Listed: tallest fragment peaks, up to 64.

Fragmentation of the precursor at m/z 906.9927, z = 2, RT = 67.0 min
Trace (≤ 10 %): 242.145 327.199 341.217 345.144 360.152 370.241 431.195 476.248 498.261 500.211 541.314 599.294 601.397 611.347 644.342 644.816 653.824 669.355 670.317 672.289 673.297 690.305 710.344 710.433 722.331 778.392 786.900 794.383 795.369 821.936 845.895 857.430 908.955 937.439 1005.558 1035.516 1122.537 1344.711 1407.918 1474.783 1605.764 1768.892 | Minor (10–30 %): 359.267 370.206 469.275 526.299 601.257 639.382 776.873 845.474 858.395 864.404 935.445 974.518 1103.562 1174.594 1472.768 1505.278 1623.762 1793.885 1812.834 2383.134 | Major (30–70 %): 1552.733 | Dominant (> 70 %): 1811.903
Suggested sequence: AVAVGAGIAEEPM(ox)EIIVK
Certainty: 50%
Other contenders: AVAVGAGLAEEPM(ox)EIIVK (50%)
Neutral mass: 1811.971 Da
Assignments (top candidate):
327.199 → internal VAVG
341.217 → b_4
359.267 → y_3
469.275 → b_6
526.299 → b_7
601.397 → y_5
639.382 → b_8
644.342 → y_11++
710.433 → b_9
821.936 → y_16++
845.474 → y_7
974.518 → y_8
1103.562 → y_9
1174.594 → y_10
1344.711 → y_12
1472.768 → y_14

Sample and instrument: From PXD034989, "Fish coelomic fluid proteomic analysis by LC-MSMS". Whole fluids stacked on NuPAGE gel and in-gel trypsin digested; HPLC fractions digested in solution. nanoLC on Aurora C18 column with 120 min (fluids) or 40 min (fractions) gradient, timsTOF Pro PASEF DDA. Proteolytic enzyme: trypsin. The measurements were made on timsTOF Pro.